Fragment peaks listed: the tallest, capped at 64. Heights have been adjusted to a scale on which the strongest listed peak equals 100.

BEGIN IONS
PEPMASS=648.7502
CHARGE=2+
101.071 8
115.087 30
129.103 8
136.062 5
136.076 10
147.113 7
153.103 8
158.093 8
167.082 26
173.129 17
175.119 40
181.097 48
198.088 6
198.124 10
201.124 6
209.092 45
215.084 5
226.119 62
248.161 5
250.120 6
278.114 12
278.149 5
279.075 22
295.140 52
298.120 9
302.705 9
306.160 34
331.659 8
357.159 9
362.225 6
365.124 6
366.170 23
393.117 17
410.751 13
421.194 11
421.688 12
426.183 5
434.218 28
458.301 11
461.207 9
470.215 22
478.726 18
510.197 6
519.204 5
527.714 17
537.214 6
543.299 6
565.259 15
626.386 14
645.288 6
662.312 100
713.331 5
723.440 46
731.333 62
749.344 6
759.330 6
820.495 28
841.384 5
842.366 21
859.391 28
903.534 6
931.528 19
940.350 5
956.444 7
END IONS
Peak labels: 662.31 (y5), 731.33 (y6-H3PO4), 175.12 (y1), 306.16 (y2), 434.22 (y3), 859.39 (y7-H3PO4), 366.17 (y6-H3PO4++), 478.73 (y8-H3PO4++), 527.71 (y8++), 393.12 (internal-PQS(+79.97)), 565.26 (y4), 357.16 (internal-MPQ), 158.09 (y1-NH3), 101.07 (imm. Q), 331.66 (y5++), 956.44 (y8-H3PO4), 537.21 (b5-H3PO4), 645.29 (y5-NH3), 215.08 (a2), 940.35 (y7-NH3), 519.20 (y8-NH3++)
Sequences that fit: {"(-17.03)-QMPQS(+79.97)PMQMR": "confident, 99%"}
Modifications: cyclisation to pyroglutamate on the N-terminus and phosphorylation on S5
Precursor error: -0.3 ppm
Cleavages seen: 6 of 9
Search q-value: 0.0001
Source protein: Transcription factor vib-1 (vib-1, Q9C2N1)
Species: Neurospora crassa
Observed mass: 1295.486 Da
Order taken from the database: Q1-M2, P3-S5

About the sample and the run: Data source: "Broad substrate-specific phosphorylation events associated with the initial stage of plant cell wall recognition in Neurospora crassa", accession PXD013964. Species: Neurospora crassa. Conditions of this sample: strain: FGSC 2489; genotype: wild type; medium: Vogel's salts, pre-grown on 2% sucrose; treatment: cellobiose; dose: 0.5%; time: 2 minute; extract: IMAC phosphopeptide enrichment. The digest was prepared with trypsin. Spectra from Q Exactive.